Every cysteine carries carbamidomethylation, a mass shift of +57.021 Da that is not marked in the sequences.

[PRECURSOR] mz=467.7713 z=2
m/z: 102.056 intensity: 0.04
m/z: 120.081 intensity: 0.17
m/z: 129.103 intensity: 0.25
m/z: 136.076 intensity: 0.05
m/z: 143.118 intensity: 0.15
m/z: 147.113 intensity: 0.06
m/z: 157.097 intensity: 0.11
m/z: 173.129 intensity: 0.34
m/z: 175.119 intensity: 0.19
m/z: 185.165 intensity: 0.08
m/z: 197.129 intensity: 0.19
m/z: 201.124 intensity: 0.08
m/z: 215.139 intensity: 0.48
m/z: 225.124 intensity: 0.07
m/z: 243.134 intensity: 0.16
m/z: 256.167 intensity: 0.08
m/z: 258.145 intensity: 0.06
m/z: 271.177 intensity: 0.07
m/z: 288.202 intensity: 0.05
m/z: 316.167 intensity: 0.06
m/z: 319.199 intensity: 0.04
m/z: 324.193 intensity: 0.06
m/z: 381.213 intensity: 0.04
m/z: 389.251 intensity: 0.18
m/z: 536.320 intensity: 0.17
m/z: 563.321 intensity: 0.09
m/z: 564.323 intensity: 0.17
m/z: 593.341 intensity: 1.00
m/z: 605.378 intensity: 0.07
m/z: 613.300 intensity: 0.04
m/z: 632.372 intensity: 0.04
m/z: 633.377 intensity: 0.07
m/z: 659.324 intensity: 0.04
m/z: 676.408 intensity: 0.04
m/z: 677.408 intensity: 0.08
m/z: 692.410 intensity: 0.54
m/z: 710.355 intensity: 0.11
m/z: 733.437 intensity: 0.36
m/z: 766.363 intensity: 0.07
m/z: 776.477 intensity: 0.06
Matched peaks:
175.119  y1 +R
288.202  y2 +I
389.251  y3 +T
536.320  y4 +F
593.341  y5 +G
692.410  y6 +V
243.134  b2 +EL
271.177  y2-NH3
225.124  b2-H2O
324.193  b3-H2O
381.213  b4-H2O
102.056  a1
215.139  a2
129.103  internal VG-CO
157.097  internal VG
120.081  imm(F)
Interpretation: ELVGFTIR
Match confidence: 0.99
Calculated mass: 933.5284 Da
Intensity explained: 59%
Cleavages seen: 6 of 7
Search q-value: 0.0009
Observed mass: 933.528 Da
Residues the ladder does not order: E1-L2

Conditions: The sample comes from Trypanosoma brucei. BioID streptavidin enrichment; short SDS-PAGE single band, reduction, alkylation, in-gel trypsin digest; nanoLC C18 108 min gradient on Q Exactive, positive mode, top-12 data-dependent HCD. Experimental condition: material: cells; time: bloodstream form. Protease: trypsin. Acquisition was done on Q Exactive. These are deconvoluted peaks, so an ion of higher charge, the precursor included, can appear at its 1+ m/z.